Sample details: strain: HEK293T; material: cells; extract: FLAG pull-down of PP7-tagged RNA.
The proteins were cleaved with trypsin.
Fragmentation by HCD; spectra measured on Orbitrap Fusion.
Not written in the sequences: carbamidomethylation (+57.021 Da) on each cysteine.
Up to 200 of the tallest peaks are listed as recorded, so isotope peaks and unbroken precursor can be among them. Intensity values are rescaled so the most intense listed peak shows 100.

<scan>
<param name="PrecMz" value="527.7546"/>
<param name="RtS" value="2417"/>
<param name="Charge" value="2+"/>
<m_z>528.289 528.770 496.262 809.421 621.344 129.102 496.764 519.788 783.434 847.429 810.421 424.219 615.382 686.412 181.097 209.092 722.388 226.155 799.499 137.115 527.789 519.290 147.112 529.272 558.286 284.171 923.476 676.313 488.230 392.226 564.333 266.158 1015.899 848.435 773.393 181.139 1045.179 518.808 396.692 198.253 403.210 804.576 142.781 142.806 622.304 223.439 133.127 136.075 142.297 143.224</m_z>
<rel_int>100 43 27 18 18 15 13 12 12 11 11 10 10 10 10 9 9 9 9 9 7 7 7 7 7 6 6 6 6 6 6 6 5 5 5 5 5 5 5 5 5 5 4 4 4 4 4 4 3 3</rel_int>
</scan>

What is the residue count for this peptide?
Peptide length = 10 residues.

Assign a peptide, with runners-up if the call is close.
MNSTGGQTPR[Label:13C(6)]
Match probability: 99%

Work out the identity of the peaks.
181.139 is y1, 621.344 is y6, 722.388 is y7, 809.421 is y8, 923.476 is y9, 810.421 is y8 13C

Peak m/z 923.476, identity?
Ion: y9. m/z: 923.476. Corresponds to the last 9 residues (NSTGGQTPR), charge 1+.